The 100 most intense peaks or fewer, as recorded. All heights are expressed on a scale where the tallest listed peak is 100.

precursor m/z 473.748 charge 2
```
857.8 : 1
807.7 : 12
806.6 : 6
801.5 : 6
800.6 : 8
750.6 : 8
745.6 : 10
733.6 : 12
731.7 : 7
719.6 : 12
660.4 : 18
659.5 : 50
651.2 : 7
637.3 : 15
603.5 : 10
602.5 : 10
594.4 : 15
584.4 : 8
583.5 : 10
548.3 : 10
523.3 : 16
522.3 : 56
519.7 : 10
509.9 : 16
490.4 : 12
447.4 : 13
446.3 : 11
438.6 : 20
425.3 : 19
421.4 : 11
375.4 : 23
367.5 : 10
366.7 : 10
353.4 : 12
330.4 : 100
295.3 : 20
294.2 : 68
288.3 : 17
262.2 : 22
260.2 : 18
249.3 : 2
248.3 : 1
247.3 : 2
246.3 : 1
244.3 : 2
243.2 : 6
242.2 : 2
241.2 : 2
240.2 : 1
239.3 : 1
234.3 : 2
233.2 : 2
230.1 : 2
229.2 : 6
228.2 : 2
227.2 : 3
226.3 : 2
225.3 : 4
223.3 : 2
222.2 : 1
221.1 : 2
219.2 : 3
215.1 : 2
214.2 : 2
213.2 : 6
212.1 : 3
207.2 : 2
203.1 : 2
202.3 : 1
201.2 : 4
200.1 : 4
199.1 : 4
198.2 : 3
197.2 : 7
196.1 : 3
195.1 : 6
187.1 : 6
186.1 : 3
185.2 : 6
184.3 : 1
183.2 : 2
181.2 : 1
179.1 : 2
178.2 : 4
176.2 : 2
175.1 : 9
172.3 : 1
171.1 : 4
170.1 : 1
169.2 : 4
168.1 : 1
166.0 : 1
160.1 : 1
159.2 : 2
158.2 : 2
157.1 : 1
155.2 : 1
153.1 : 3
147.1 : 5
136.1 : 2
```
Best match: TWHFSIR
Estimated probability: 0.80
Could also be: none close
Assignments:
- 158.2: y1-NH3
- 175.1: y1
- 260.2: a2
- 288.3: b2 or y2
- 330.4: y5++ or b5++
- 375.4: y3
- 425.3: b3
- 522.3: y4
- 523.3: y4 M+1
- 659.5: y5
- 660.4: y5 M+1

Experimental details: Sample origin: Mus musculus. Conditions of this sample: strain: C57BL/6; material: bone marrow mesenchymal stem cells; treatment: anti-INTS7 immunoprecipitation; medium: mouse BM-MSC complete medium; extract: anti-INTS7 immunoprecipitate, in-gel digest. Protein digestion was performed with trypsin. The mass spectrometer was LTQ Orbitrap Velos. Fragment tolerance: 0.5 m/z.